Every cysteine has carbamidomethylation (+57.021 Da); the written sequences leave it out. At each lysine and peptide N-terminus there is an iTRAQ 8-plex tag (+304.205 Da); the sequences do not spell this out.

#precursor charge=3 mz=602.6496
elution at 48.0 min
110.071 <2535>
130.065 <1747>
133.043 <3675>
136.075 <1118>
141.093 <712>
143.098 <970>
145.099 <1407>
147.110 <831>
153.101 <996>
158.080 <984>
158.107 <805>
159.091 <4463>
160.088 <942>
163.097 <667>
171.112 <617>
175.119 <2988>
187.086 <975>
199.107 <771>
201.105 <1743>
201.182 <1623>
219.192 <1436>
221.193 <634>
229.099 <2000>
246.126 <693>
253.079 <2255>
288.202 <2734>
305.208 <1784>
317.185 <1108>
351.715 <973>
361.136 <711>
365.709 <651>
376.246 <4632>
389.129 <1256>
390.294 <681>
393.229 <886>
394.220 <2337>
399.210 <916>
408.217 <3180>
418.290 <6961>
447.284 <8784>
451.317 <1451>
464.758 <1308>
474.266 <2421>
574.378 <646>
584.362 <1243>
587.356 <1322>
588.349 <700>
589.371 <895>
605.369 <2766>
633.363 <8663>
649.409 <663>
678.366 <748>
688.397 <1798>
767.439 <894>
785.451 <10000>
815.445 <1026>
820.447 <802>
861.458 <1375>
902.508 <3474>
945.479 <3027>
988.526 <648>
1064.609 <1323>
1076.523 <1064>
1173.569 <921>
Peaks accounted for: 175.119 -> y1; 288.202 -> y2; 474.266 -> y4; 688.397 -> y6; 785.451 -> y7; 393.229 -> y7 2+; 945.479 -> y8; 1076.523 -> y9; 1173.569 -> y10; 376.246 -> b1; 447.284 -> b2; 633.363 -> b3; 861.458 -> b5; 767.439 -> y7-H2O; 605.369 -> a3; 171.112 -> internal IG; 199.107 -> internal PT; 201.105 -> internal PM-CO; 229.099 -> internal PM; 389.129 -> internal PMC; 133.043 -> imm C(cam); 159.091 -> imm W
Peptide call: AAWPMCPTIGEIR
Confidence in the match: confident
Runners-up: none in contention
PTMs: only the fixed ones
Formula: C73[13C]7H128N21[15N]O21S2
Theoretical neutral mass: 1804.9271 Da
Mass error: -0.1 ppm
Bonds covered: 10 of 12
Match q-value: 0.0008

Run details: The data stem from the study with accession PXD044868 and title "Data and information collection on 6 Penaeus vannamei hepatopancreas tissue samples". Species of origin: Penaeus vannamei. Experimental condition: material: hepatopancreas; treatment: white spot syndrome virus infection; time: 12 h post infection. Digestion was done with trypsin. The mass spectrometer used for acquisition was Q Exactive HF.